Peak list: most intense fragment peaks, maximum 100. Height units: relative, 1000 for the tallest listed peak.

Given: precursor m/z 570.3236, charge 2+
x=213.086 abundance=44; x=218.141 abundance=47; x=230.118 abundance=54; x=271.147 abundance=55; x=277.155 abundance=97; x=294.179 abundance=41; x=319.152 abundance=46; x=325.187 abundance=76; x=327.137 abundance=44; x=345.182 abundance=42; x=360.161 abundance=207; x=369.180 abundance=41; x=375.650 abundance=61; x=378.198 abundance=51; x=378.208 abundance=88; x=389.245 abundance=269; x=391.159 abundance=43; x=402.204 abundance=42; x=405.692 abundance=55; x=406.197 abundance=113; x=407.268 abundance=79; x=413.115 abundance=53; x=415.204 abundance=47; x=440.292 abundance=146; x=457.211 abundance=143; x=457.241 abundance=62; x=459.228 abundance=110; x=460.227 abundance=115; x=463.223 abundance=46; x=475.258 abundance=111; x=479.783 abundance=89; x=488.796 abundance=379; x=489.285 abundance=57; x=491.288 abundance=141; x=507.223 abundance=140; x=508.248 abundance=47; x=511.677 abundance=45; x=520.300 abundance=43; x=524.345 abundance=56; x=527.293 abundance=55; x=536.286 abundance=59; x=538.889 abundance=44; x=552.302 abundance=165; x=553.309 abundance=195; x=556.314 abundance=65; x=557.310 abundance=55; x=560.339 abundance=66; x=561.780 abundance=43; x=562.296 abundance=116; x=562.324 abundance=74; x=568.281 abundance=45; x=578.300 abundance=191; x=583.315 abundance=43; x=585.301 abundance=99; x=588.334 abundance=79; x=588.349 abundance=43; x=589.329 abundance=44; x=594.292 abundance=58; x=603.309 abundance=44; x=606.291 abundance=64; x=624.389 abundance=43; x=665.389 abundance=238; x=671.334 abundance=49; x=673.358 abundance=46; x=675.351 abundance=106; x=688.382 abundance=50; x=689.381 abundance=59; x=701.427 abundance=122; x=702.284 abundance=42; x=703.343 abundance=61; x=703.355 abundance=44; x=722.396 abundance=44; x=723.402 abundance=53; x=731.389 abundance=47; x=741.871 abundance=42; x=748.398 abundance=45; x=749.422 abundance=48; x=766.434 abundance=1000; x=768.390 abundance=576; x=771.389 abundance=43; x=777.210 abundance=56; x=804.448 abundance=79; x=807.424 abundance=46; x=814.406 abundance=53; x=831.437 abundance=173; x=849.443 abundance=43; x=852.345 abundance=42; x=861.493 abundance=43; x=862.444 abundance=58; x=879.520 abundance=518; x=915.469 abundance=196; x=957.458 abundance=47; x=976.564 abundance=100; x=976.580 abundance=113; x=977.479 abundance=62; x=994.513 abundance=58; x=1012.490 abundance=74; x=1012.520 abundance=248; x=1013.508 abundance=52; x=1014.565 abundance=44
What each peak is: 389.245 [y3]; 552.302 [y4]; 665.389 [y5]; 766.434 [y6]; 879.520 [y7]; 976.564 [y8]; 488.796 [y8++]; 475.258 [b4]; 588.334 [b5]; 749.422 [y6-NH3]; 861.493 [y7-H2O]; 479.783 [y8-H2O++]; 457.241 [b4-H2O]; 406.197 [internal YLE]; 491.288 [internal ITLY]; 701.427 [internal PITLYL]
Peptide call: YPITLYLEK
Probability: 99%
Modified residues: none
Precursor error: +4.6 ppm
Intensity explained: 35%
Bond coverage: 6 of 8
Precursor neutral mass: 1138.633 Da
Cleavage: one end was not made by the enzyme
Order not shown by the fragments: L7-K9

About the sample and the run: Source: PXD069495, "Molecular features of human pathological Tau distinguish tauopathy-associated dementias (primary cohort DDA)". The sample under study is from Homo sapiens. Recorded for this sample: material: cerebral cortex; clinical group: Alzheimer disease; extract: sarkosyl-insoluble fraction. Digest: trypsin. For these measurements the instrument was timsTOF Pro.